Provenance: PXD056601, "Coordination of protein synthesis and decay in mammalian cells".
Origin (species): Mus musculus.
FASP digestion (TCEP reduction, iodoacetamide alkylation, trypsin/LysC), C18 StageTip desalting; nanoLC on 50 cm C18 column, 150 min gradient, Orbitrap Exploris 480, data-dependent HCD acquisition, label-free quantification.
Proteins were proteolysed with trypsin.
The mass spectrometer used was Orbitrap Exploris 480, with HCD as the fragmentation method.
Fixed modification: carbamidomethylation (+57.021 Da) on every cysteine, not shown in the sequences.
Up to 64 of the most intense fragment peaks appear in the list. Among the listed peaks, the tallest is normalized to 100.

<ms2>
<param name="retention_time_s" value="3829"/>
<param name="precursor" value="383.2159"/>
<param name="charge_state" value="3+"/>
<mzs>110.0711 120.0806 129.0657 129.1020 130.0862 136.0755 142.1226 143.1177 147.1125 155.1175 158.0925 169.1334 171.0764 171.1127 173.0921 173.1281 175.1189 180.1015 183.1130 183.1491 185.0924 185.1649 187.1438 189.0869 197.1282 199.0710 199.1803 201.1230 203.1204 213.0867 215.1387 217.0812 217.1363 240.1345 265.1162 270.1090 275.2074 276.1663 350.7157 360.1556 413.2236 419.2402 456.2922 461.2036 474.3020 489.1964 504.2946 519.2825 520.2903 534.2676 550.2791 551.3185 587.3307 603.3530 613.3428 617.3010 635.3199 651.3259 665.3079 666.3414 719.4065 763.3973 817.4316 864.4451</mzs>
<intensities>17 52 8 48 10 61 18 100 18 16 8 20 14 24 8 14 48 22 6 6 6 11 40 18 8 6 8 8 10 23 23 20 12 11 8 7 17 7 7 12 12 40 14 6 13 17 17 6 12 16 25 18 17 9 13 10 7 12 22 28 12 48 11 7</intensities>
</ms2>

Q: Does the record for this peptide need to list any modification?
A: No modifications to list.

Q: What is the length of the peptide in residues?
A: 10 residues long.

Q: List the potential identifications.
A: AVITPDFEKK
Est. probability: 99%
Could also be: none in contention

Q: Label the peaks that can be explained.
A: {"147.1125": "y1 +K", "275.2074": "y2 +K", "551.3185": "y4 +FE", "276.1663": "y4^2+", "666.3414": "y5 +D", "763.3973": "y6 +P", "864.4451": "y7 +T", "171.1127": "b2 +AV", "129.1020": "y1-H2O", "130.0862": "y1-NH3", "143.1177": "a2", "360.1556": "internal PDF", "461.2036": "internal TPDF", "489.1964": "internal PDFE", "120.0806": "immonium F"}

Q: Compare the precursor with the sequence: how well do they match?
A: theoretical_mz=383.2168; error=-2.3 ppm.

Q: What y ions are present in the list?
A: y1, y2, y4, y5, y6 and y7.